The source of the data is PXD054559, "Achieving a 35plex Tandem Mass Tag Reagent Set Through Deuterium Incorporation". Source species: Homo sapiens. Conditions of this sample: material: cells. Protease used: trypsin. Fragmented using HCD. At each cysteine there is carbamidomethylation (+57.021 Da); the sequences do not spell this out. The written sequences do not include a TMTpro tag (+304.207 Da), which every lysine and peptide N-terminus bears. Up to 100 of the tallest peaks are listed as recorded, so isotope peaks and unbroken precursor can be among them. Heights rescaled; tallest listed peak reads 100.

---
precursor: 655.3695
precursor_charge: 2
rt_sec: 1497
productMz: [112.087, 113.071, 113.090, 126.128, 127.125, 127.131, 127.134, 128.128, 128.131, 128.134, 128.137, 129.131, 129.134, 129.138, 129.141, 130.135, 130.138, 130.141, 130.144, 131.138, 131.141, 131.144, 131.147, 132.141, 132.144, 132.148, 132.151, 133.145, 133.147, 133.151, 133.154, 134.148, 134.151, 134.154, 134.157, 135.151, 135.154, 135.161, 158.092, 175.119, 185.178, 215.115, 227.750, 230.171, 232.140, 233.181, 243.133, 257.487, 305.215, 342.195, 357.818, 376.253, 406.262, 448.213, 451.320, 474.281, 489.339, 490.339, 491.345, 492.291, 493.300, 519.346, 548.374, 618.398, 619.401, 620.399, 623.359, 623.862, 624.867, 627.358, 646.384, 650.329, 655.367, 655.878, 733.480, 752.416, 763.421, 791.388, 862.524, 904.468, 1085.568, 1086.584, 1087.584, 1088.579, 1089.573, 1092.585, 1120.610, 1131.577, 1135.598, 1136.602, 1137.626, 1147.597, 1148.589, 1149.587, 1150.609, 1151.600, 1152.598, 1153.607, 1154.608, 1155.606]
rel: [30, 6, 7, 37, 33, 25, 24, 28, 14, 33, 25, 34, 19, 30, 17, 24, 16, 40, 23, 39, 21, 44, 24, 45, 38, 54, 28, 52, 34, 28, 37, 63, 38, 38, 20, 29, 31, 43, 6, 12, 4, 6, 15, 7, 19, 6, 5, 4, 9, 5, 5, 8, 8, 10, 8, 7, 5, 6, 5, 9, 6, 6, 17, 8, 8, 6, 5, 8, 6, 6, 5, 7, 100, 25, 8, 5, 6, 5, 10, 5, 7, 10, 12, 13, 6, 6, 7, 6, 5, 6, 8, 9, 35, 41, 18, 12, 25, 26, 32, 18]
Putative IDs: {"TITIESEGR": 0.99}
Precursor error: +2.6 ppm | Share of listed intensity explained: 72% | Source protein: Chromodomain-helicase-DNA-binding protein 9 (CHD9, Q3L8U1) | Position in protein: 1389-1397 | Observed mass: 1308.724 Da | Stretches of unproven order: T3-I4, S6-E7
Interpreted peaks:
imm R-17 112.087
imm R-17 isotope 113.090
reporter ion 126.128
reporter ion 127.125
reporter ion 127.131
reporter ion 127.134
reporter ion 128.128
reporter ion 128.131
reporter ion 128.134
reporter ion 128.137
reporter ion 129.131
reporter ion 129.134
reporter ion 129.138
reporter ion 129.141
reporter ion 130.135
reporter ion 130.138
reporter ion 130.141
reporter ion 130.144
reporter ion 131.138
reporter ion 131.141
reporter ion 131.144
reporter ion 131.147
reporter ion 132.141
reporter ion 132.144
reporter ion 132.148
reporter ion 132.151
reporter ion 133.145
reporter ion 133.147
reporter ion 133.151
reporter ion 133.154
reporter ion 134.148
reporter ion 134.151
reporter ion 134.154
reporter ion 134.157
reporter ion 135.151
reporter ion 135.154
reporter ion 135.161
y1-17 158.092
y1 175.119
y2-17 215.115
y2 232.140
cleaved tag 305.215
b1 406.262
y4 448.213
b2 519.346
parent^2 655.367
b4 733.480
y7 791.388
b5 862.524
y8 904.468